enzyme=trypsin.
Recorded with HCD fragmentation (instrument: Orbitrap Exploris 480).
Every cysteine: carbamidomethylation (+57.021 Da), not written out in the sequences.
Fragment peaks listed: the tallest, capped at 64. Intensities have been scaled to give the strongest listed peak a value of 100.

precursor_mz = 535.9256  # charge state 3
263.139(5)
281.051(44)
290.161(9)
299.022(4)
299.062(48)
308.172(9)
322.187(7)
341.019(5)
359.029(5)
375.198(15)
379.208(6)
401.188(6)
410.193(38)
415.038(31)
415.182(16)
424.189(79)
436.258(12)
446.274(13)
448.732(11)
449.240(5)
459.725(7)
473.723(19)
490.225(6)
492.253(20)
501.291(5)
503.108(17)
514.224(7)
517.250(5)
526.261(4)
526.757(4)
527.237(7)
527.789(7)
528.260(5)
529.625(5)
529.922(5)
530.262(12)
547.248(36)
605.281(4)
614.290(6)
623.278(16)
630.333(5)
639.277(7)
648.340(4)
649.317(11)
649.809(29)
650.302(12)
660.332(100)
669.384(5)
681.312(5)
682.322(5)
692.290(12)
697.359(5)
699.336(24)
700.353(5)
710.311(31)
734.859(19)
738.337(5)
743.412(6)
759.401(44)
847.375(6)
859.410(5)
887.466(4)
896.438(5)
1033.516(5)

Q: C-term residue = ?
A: Arginine, written R.

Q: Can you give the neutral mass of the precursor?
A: 1604.755 Da, obtained as 3 × (m/z − 1.00728).

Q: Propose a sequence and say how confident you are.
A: HAVAEDSHVLGDEAR [very strong]

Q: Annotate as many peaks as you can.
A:
- b3-H2O, 290.161
- b3, 308.172
- y3, 375.198
- b4, 379.208
- b8-H2O++, 415.182
- b8++, 424.189
- y8++, 448.732
- b9++, 473.723
- y4, 490.225
- y9++, 492.253
- prec-H2O+++, 529.922
- b10++, 530.262
- y5, 547.248
- y11-H2O++, 605.281
- y11++, 614.290
- b6, 623.278
- y12++, 649.809
- y6, 660.332
- y13++, 699.336
- b7, 710.311
- y14++, 734.859
- y7, 759.401
- b8, 847.375

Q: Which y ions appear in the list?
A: y3, y4, y5, y6, y7, y8, y9, y11, y12, y13 and y14.

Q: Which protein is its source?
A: Histidine phosphatase (BHS09_23675, A0AAE6G318), residues 13 to 27 (not unique: other genes encoding it, 1).